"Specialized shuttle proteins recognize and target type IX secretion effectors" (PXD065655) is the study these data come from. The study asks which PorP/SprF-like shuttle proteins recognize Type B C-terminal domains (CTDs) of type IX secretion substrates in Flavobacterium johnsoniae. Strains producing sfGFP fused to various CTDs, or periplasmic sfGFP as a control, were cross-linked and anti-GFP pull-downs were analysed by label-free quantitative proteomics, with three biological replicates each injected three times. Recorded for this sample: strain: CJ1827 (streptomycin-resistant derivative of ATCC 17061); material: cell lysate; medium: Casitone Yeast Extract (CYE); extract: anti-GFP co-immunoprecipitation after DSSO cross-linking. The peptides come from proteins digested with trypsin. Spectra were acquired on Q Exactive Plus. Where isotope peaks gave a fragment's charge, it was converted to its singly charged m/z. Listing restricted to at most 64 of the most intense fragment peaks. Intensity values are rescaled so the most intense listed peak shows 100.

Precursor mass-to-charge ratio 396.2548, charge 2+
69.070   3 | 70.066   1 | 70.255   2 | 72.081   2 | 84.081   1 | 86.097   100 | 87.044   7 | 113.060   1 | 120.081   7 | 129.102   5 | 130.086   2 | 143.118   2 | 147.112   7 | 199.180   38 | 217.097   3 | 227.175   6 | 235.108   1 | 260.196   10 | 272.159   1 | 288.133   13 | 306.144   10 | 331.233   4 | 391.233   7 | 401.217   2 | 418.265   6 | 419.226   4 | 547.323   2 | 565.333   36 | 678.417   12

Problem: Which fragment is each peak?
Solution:
  147.112 y1
  260.196 y2
  331.233 y3
  418.265 y4
  565.333 y5
  678.417 y6
  227.175 b2
  129.102 y1-18
  130.086 y1-17
  547.323 y5-18
  199.180 a2
  217.097 internal FS-18
  235.108 internal FS
  272.159 internal SAI
  288.133 internal FSA-18
  306.144 internal FSA
  419.226 internal IFSA
  84.081 imm K-17
  86.097 imm L/I
  120.081 imm F

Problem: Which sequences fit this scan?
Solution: IIFSAIK [very high]

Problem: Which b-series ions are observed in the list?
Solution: b2.

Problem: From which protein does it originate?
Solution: Glycerol-3-phosphate dehydrogenase (SAMN05444388_10950, A0A1M5RXL9), residues 103 to 109 (other genes whose proteins hold it: 1).